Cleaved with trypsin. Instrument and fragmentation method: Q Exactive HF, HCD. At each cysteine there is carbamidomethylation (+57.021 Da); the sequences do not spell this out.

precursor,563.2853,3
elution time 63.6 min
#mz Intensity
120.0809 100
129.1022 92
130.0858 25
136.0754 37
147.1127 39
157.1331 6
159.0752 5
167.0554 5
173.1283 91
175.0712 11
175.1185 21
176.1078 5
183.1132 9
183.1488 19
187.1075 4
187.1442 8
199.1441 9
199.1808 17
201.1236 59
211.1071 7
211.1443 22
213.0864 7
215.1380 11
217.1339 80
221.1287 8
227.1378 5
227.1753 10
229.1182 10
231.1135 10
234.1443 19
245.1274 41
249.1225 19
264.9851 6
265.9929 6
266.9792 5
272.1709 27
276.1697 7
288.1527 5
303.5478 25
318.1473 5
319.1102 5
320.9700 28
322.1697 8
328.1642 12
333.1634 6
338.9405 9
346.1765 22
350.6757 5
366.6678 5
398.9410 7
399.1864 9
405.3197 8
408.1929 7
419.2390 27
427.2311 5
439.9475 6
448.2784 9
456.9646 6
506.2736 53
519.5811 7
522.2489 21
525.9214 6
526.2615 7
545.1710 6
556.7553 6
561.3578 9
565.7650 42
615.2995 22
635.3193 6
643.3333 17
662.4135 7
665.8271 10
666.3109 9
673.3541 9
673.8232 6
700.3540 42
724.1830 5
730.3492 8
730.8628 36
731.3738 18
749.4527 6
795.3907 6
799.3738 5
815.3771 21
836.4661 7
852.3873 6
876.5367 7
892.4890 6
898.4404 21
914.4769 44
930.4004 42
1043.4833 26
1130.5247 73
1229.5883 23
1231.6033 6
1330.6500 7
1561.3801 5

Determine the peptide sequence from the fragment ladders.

With a charge of 3+, the precursor at m/z 563.2853 amounts to 1686.834 Da as a neutral molecule.

With water plus a proton (19.018) as the starting point, the y ladder from the C-terminus reads:
y1 175.1185: +156.1007 = R
y2 272.1709: +97.0524 = P
y3 419.2390: +147.0681 = F
y4 506.2736: +87.0346 = S
y5 643.3333: +137.0597 = H
y6 700.3540: +57.0207 = G
y7 815.3771: +115.0231 = a gap consistent with D
y8 930.4004: +115.0233 = D
y9 1043.4833: +113.0829 = L/I
y10 1130.5247: +87.0414 = S
y11 1229.5883: +99.0636 = V
y12 1330.6500: +101.0617 = T
The whole peptide (MH+) lies 357.19 above the last y ion, matching residues not identified by this step

Together the steps give <357.19>TVSLD<115.0231>GHSFPR, with each open stretch written as its mass. Read L as L or I.

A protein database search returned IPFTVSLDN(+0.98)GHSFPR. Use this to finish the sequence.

IPF weighs 357.205, for the gap of 357.19.
N(+0.98) weighs 115.027, for the gap of 115.0231.
Its calculated mass is 1686.837 Da, and the precursor gives 1686.834.

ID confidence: 99%
What each peak is: 120.0809 = imm(F) | 173.1283 = internal-TV-CO | 175.1185 = y1 | 183.1132 = internal-TV-H2O | 183.1488 = a2 | 187.1075 = internal-VS | 201.1236 = internal-TV | 211.1443 = b2 | 221.1287 = internal-FT-CO | 229.1182 = internal-LD | 231.1135 = internal-FT-H2O | 245.1274 = y4-NH3++ | 249.1225 = internal-FT | 272.1709 = y2 | 322.1697 = y5++ | 328.1642 = internal-PFT-H2O | 346.1765 = internal-PFT | 350.6757 = y6++ | 399.1864 = y7-H2O++ | 408.1929 = y7++ | 419.2390 = y3 | 506.2736 = y4 | 522.2489 = y9++ | 556.7553 = y10-H2O++ | 565.7650 = y10++ | 615.2995 = y11++ | 635.3193 = b12++ | 643.3333 = y5 | 665.8271 = y12++ | 700.3540 = y6 | 730.3492 = y13-H2O++ | 815.3771 = y7 | 930.4004 = y8 | 1043.4833 = y9 | 1130.5247 = y10 | 1229.5883 = y11 | 1330.6500 = y12